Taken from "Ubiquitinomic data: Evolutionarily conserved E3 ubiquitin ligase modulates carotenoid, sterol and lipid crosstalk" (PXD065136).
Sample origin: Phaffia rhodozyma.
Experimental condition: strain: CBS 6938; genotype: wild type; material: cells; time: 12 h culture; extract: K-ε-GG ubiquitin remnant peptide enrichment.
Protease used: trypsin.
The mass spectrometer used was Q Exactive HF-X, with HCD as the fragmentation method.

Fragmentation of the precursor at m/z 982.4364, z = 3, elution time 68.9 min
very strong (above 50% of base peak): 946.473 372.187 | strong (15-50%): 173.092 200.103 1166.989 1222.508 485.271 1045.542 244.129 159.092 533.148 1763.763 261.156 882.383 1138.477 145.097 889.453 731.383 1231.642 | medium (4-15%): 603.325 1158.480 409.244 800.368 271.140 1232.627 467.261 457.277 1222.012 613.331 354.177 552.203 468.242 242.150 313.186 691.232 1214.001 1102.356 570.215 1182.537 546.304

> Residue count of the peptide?
The peptide is 28 residues long.

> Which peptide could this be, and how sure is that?
TAAQIQGPNGDEPC(cam)C(cam)DWVGGTGAGHYVK
Chance of being right: 0.99
Next best: none

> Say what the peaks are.
a2 = 145.097, W immonium = 159.092, b2 = 173.092, int AQ = 200.103, int QI = 242.150, b3 = 244.129, int AAQ = 271.140, int AQI = 313.186, b4-H2O = 354.177, b4 = 372.187, y3 = 409.244, a5 = 457.277, b5-H2O = 467.261, b5-NH3 = 468.242, b5 = 485.271, int PC(cam)C(cam)D = 533.148, y4 = 546.304, y5 = 603.325, b6 = 613.331, y7 = 731.383, y16++ = 882.383, y9 = 889.453, y10 = 946.473, y11 = 1045.542, y21++ = 1138.477, y22-NH3++ = 1158.480, y22++ = 1166.989, b12 = 1182.537, y23-H2O++ = 1222.012, y23-NH3++ = 1222.508, y16 = 1763.763

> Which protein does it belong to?
6-phosphogluconate dehydrogenase, decarboxylating (A0A0F7SL06), residues 159 to 186.

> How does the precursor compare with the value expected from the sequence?
The calculated m/z comes out at 982.4362, for an error of +0.2 ppm.

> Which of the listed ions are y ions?
y3, y4, y5, y7, y9, y10, y11, y16, y21 and y22.

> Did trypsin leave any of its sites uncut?
No.